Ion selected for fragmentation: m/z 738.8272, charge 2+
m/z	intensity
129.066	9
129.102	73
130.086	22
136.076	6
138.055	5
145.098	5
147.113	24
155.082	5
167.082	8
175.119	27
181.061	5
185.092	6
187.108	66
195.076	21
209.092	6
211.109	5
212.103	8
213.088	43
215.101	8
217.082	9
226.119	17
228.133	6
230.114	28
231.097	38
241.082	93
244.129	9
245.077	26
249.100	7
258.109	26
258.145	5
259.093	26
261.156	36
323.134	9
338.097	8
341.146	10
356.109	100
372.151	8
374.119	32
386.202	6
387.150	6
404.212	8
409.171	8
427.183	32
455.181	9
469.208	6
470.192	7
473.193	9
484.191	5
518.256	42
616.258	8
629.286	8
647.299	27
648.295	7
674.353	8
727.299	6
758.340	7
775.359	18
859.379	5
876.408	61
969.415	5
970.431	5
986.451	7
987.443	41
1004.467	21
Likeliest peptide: EEDVQTQENE[Methyl]NK (strong, 90%)
Formula: C58H93N17O28 | Calculated mass: 1475.6376 Da | Backbone bonds with an ion: 10 of 11 | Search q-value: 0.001 | Protein match: Flagellar protein FlbB (TDE_1334, Q73N22) | Location: 97-108 | Protein's organism: Treponema denticola | Measured neutral mass: 1475.640 Da | Residues the ladder does not order: none
Ion assignments: 147.113 = y1 | 261.156 = y2 | 404.212 = y3 | 518.256 = y4 | 647.299 = y5 | 775.359 = y6 | 876.408 = y7 | 1004.467 = y8 | 259.093 = b2 | 374.119 = b3 | 473.193 = b4 | 129.102 = y1-H2O | 130.086 = y1-NH3 | 244.129 = y2-NH3 | 386.202 = y3-H2O | 629.286 = y5-H2O | 758.340 = y6-NH3 | 859.379 = y7-NH3 | 986.451 = y8-H2O | 987.443 = y8-NH3 | 241.082 = b2-H2O | 356.109 = b3-H2O | 455.181 = b4-H2O | 231.097 = a2 | 187.108 = internal DV-CO | 212.103 = internal QT-H2O | 215.101 = internal DV | 217.082 = internal ED-CO | 228.133 = internal VQ | 230.114 = internal QT | 245.077 = internal ED | 258.109 = internal QE | 372.151 = internal QEN | 387.150 = internal ENE[Methyl]

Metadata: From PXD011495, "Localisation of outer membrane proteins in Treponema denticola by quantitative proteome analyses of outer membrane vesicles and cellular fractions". Taxonomy: Treponema denticola ATCC 35405. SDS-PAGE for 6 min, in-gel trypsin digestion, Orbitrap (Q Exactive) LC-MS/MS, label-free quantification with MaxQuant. The protease here was trypsin. Analysis was carried out on Q Exactive.